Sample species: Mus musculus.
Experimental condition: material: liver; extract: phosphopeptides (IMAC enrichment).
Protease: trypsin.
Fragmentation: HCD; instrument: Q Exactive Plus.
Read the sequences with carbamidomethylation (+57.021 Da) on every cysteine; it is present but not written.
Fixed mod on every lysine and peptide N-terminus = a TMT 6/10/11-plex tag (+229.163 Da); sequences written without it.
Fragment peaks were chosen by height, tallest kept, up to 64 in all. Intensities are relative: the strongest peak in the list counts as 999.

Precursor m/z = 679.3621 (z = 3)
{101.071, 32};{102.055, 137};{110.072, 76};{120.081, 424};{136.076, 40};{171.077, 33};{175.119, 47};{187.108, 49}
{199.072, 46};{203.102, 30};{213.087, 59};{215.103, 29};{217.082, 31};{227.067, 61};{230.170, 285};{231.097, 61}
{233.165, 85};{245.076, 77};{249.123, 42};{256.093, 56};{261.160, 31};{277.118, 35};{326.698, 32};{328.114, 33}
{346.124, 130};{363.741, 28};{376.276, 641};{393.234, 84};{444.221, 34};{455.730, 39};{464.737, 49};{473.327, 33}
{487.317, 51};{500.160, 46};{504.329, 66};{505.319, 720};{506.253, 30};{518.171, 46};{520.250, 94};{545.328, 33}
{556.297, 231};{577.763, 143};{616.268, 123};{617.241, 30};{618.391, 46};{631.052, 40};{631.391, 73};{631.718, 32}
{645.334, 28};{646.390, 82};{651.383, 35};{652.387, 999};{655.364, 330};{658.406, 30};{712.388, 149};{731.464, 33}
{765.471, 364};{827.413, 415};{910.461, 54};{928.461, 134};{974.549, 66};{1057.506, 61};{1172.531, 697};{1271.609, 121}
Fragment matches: 376.276 -> y1 | 505.319 -> y2 | 652.387 -> y3 | 326.698 -> y3^2 | 765.471 -> y4 | 393.234 -> b1 | 556.297 -> b2 | 655.364 -> b3 | 712.388 -> b4 | 827.413 -> b5 | 928.461 -> b6 | 1057.506 -> b7 | 1172.531 -> b8 | 1271.609 -> b9 | 187.108 -> DV-CO internal | 199.072 -> DT-H2O internal | 203.102 -> TE-CO internal | 213.087 -> TE-H2O internal | 215.103 -> DV internal | 217.082 -> DT internal | 227.067 -> ED-H2O internal | 231.097 -> TE internal | 233.165 -> LF-CO internal | 245.076 -> ED internal | 249.123 -> FE-CO internal | 261.160 -> LF internal | 277.118 -> FE internal | 328.114 -> DTE-H2O internal | 346.124 -> DTE internal | 102.055 -> imm E | 120.081 -> imm F | 136.076 -> imm Y | 230.170 -> whole tag
First choice: YYVGDTEDVLFEK
Confidence in the match: 0.99
Chemical formula: C89[13C]8H144N16[15N]2O29 | Calculated mass: 2035.0556 Da | Matched intensity: 81% | Bond coverage: 12 of 12 | Protein's organism: Mus musculus | Order taken from the database: none